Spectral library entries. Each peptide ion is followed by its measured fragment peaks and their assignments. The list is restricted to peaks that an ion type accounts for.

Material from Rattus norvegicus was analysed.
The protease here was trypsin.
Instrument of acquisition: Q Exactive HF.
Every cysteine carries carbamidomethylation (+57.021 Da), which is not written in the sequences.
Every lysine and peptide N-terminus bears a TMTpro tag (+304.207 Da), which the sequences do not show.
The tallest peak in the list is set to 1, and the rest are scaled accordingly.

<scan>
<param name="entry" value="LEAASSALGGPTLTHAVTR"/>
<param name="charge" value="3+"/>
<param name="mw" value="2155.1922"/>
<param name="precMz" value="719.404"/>
<peaks>
<p mz="110.071" i="0.10" ann="immonium H"/>
<p mz="143.118" i="0.04" ann="LG-CO internal"/>
<p mz="155.082" i="0.02" ann="GP internal"/>
<p mz="171.113" i="0.05" ann="LG internal"/>
<p mz="175.119" i="0.06" ann="y1"/>
<p mz="181.097" i="0.03" ann="PT-H2O internal"/>
<p mz="199.108" i="0.03" ann="PT internal"/>
<p mz="212.103" i="0.03" ann="GGP internal"/>
<p mz="238.119" i="0.02" ann="GPT-H2O internal"/>
<p mz="256.129" i="0.02" ann="GPT internal"/>
<p mz="276.167" i="0.04" ann="y2"/>
<p mz="305.215" i="0.03" ann="whole tag"/>
<p mz="375.235" i="0.04" ann="y3"/>
<p mz="390.304" i="0.02" ann="a1"/>
<p mz="418.299" i="0.08" ann="b1"/>
<p mz="446.272" i="0.10" ann="y4"/>
<p mz="547.341" i="0.20" ann="b2"/>
<p mz="583.331" i="0.21" ann="y5"/>
<p mz="618.379" i="0.53" ann="b3"/>
<p mz="684.379" i="0.34" ann="y6"/>
<p mz="689.416" i="0.49" ann="b4"/>
<p mz="758.437" i="0.25" ann="b5-H2O"/>
<p mz="776.448" i="0.18" ann="b5"/>
<p mz="797.463" i="0.19" ann="y7"/>
<p mz="835.489" i="0.03" ann="a6"/>
<p mz="845.469" i="0.37" ann="b6-H2O"/>
<p mz="863.480" i="0.19" ann="b6"/>
<p mz="880.500" i="0.04" ann="y8-H2O"/>
<p mz="898.510" i="0.17" ann="y8"/>
<p mz="906.525" i="0.06" ann="a7"/>
<p mz="916.506" i="0.27" ann="b7-H2O"/>
<p mz="934.517" i="0.33" ann="b7"/>
<p mz="977.554" i="0.03" ann="y9-H2O"/>
<p mz="978.542" i="0.02" ann="y9-NH3"/>
<p mz="995.564" i="0.48" ann="y9"/>
<p mz="1034.574" i="0.03" ann="y10-H2O"/>
<p mz="1047.602" i="0.09" ann="b8"/>
<p mz="1052.586" i="0.36" ann="y10"/>
<p mz="1091.597" i="0.05" ann="y11-H2O"/>
<p mz="1092.585" i="0.05" ann="y11-NH3"/>
<p mz="1104.623" i="0.09" ann="b9"/>
<p mz="1109.607" i="1.00" ann="y11"/>
<p mz="1161.645" i="0.08" ann="b10"/>
<p mz="1222.692" i="0.27" ann="y12"/>
<p mz="1293.729" i="0.06" ann="y13"/>
<p mz="1380.761" i="0.04" ann="y14"/>
<p mz="1467.797" i="0.02" ann="y15"/>
</peaks>
</scan>
Probability correct: 99%

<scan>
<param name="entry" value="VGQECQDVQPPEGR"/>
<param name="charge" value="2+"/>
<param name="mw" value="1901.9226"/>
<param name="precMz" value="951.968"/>
<peaks>
<p mz="175.119" i="0.03" ann="y1"/>
<p mz="232.141" i="0.07" ann="y2"/>
<p mz="305.214" i="0.06" ann="whole tag"/>
<p mz="376.288" i="0.06" ann="a1"/>
<p mz="404.283" i="0.14" ann="b1"/>
<p mz="458.235" i="0.03" ann="y4"/>
<p mz="461.304" i="0.03" ann="b2"/>
<p mz="538.262" i="0.09" ann="y5-NH3"/>
<p mz="555.289" i="0.27" ann="y5"/>
<p mz="589.363" i="0.03" ann="b3"/>
<p mz="666.320" i="0.02" ann="y6-NH3"/>
<p mz="683.347" i="0.04" ann="y6"/>
<p mz="718.406" i="0.05" ann="b4"/>
<p mz="782.415" i="0.27" ann="y7"/>
<p mz="878.437" i="0.02" ann="b5"/>
<p mz="897.439" i="0.04" ann="y8"/>
<p mz="1006.495" i="0.02" ann="b6"/>
<p mz="1025.505" i="0.02" ann="y9"/>
<p mz="1121.521" i="0.14" ann="b7"/>
<p mz="1185.532" i="0.08" ann="y10"/>
<p mz="1220.590" i="0.08" ann="b8"/>
<p mz="1314.574" i="0.04" ann="y11"/>
<p mz="1348.648" i="0.15" ann="b9"/>
<p mz="1499.654" i="0.20" ann="y13"/>
<p mz="1902.928" i="1.00" ann="p"/>
</peaks>
</scan>
Probability correct: 99%

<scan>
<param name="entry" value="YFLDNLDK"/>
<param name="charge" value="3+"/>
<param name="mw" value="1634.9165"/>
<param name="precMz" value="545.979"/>
<peaks>
<p mz="120.081" i="0.24" ann="immonium F"/>
<p mz="136.076" i="0.01" ann="immonium Y"/>
<p mz="200.139" i="0.06" ann="NL-CO internal"/>
<p mz="201.123" i="0.02" ann="LD-CO internal"/>
<p mz="202.082" i="0.01" ann="DN-CO internal"/>
<p mz="228.134" i="0.02" ann="NL internal"/>
<p mz="229.118" i="0.06" ann="LD internal"/>
<p mz="230.077" i="0.08" ann="DN internal"/>
<p mz="233.165" i="0.03" ann="FL-CO internal"/>
<p mz="261.160" i="0.01" ann="FL internal"/>
<p mz="305.214" i="0.14" ann="whole tag"/>
<p mz="343.161" i="0.03" ann="LDN internal"/>
<p mz="376.186" i="0.02" ann="FLD internal"/>
<p mz="440.283" i="0.11" ann="a1"/>
<p mz="451.320" i="0.61" ann="y1"/>
<p mz="468.278" i="0.63" ann="b1"/>
<p mz="548.337" i="0.03" ann="y2-H2O"/>
<p mz="566.347" i="0.85" ann="y2"/>
<p mz="587.351" i="0.14" ann="a2"/>
<p mz="615.346" i="1.00" ann="b2"/>
<p mz="679.430" i="0.11" ann="y3"/>
<p mz="700.436" i="0.06" ann="a3"/>
<p mz="728.430" i="0.28" ann="b3"/>
<p mz="776.446" i="0.02" ann="y4-NH3"/>
<p mz="793.473" i="0.03" ann="y4"/>
<p mz="843.456" i="0.60" ann="b4"/>
<p mz="891.473" i="0.05" ann="y5-NH3"/>
<p mz="908.500" i="0.02" ann="y5"/>
<p mz="929.504" i="0.06" ann="a5"/>
<p mz="939.488" i="0.02" ann="b5-H2O"/>
<p mz="940.476" i="0.02" ann="b5-NH3"/>
<p mz="957.499" i="0.35" ann="b5"/>
<p mz="1070.583" i="0.02" ann="b6"/>
</peaks>
</scan>
Probability correct: 99%